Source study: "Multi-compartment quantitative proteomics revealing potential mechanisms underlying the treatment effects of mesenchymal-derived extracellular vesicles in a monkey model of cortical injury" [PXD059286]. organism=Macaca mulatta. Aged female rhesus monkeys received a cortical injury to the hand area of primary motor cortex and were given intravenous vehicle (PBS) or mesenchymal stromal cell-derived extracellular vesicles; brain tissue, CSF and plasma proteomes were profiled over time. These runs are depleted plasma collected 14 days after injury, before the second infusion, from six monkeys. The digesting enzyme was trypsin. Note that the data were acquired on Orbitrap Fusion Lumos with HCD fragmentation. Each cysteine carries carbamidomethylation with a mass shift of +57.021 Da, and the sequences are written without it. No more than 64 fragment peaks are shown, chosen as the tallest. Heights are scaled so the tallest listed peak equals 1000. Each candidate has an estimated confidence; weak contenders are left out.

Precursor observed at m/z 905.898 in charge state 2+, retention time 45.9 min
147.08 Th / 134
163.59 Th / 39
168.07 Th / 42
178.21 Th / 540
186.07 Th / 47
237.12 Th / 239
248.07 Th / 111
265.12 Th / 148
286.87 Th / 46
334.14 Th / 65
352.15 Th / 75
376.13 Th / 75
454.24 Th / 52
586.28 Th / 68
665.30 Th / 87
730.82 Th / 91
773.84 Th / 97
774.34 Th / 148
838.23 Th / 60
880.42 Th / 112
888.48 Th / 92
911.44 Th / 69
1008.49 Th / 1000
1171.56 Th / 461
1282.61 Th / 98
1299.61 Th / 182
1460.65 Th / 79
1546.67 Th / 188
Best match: TYSCQYPFVRDSCK
Conf.: 0.99
Modifications: only the fixed ones; Backbone bonds with an ion: 7 of 13; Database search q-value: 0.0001; Order not shown by the fragments: T1-Y2, F8-V9, R10-K14
Assigned peaks:
a2: 237.12
int. SC: 248.07
b2: 265.12
b3-H2O: 334.14
b3: 352.15
int. SCQ: 376.13
y9²⁺: 586.28
y5: 665.30
y12²⁺: 773.84
y12²⁺ M+1: 774.34
y7: 911.44
y8: 1008.49
y9: 1171.56
y10: 1299.61
y12: 1546.67